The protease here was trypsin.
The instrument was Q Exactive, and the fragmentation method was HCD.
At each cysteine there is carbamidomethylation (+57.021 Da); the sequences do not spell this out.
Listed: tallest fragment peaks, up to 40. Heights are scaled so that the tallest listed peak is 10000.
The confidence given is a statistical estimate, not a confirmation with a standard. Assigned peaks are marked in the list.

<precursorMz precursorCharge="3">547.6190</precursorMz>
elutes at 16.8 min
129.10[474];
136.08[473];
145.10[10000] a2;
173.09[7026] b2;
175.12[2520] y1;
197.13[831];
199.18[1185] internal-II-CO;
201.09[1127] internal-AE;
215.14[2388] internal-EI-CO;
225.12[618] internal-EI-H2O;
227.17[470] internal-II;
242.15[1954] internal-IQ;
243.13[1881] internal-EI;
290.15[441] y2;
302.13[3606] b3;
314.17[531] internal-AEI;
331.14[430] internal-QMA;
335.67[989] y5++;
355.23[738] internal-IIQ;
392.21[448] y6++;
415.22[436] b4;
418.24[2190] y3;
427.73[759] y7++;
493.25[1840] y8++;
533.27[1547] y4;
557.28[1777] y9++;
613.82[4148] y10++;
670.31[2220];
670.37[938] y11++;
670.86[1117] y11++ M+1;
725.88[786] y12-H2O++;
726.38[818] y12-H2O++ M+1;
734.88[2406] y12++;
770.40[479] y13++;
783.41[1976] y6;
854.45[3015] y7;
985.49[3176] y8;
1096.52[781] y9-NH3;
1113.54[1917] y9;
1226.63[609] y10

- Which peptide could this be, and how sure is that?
  TAEIIQMALHDKDR
Match confidence: 99%

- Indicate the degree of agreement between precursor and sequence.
  From the calculated m/z, 547.6190, an error of 0.0 ppm follows.

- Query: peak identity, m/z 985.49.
  You are looking at y8 at m/z 985.49, which corresponds to the last 8 residues (MALHDKDR), charge 1+.

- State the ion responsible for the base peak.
  m/z 145.10 is identified as a2, representing the first 2 residues (TA), charge 1+, minus CO.

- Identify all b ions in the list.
  b2, b3 and b4.